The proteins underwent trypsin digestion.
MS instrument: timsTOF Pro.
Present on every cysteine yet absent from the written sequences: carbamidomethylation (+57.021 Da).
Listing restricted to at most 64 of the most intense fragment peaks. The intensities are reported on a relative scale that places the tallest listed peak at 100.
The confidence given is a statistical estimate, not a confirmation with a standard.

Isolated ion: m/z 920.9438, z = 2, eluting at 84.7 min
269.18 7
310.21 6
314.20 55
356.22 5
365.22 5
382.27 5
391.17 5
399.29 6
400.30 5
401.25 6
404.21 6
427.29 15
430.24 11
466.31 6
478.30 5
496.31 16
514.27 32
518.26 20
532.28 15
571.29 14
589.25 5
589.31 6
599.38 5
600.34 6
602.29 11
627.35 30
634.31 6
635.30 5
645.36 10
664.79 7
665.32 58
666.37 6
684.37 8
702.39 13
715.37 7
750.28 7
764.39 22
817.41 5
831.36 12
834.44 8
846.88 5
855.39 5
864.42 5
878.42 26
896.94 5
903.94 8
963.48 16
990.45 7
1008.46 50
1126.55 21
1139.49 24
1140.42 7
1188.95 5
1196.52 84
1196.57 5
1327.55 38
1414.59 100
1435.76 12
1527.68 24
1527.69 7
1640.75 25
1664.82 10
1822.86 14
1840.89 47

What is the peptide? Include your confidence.
SLLISMGMEDVFNEQK
P(correct): 99%
Alternatives: nothing close

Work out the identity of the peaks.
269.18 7 ?
310.21 6 ?
314.20 55 b3
356.22 5 ?
365.22 5 ?
382.27 5 ?
391.17 5 ?
399.29 6 a4
400.30 5 ?
401.25 6 ?
404.21 6 y3
427.29 15 b4
430.24 11 ?
466.31 6 ?
478.30 5 ?
496.31 16 b5-H2O
514.27 32 ?
518.26 20 y4
532.28 15 ?
571.29 14 ?
589.25 5 ?
589.31 6 ?
599.38 5 ?
600.34 6 ?
602.29 11 ?
627.35 30 b6-H2O
634.31 6 ?
635.30 5 ?
645.36 10 b6
664.79 7 ?
665.32 58 y5
666.37 6 ?
684.37 8 b7-H2O
702.39 13 b7
715.37 7 ?
750.28 7 ?
764.39 22 y6
817.41 5 ?
831.36 12 ?
834.44 8 ?
846.88 5 ?
855.39 5 ?
864.42 5 ?
878.42 26 ?
896.94 5 ?
903.94 8 ?
963.48 16 ?
990.45 7 y8-H2O
1008.46 50 y8
1126.55 21 ?
1139.49 24 y9
1140.42 7 ?
1188.95 5 ?
1196.52 84 y10
1196.57 5 ?
1327.55 38 y11
1414.59 100 y12
1435.76 12 ?
1527.68 24 y13
1527.69 7 ?
1640.75 25 y14
1664.82 10 ?
1822.86 14 ?
1840.89 47 ?

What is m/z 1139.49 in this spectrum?
m/z 1139.49 corresponds to y9, i.e. the last 9 residues (MEDVFNEQK), charge 1+.

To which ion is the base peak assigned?
What appears at m/z 1414.59 is y12, namely the last 12 residues (SMGMEDVFNEQK), charge 1+.

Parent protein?
Serpin B6 (LOC113082460, A0A6P6NLE5, Carassius auratus), residues 344 to 359; number of other genes with the same peptide: 4.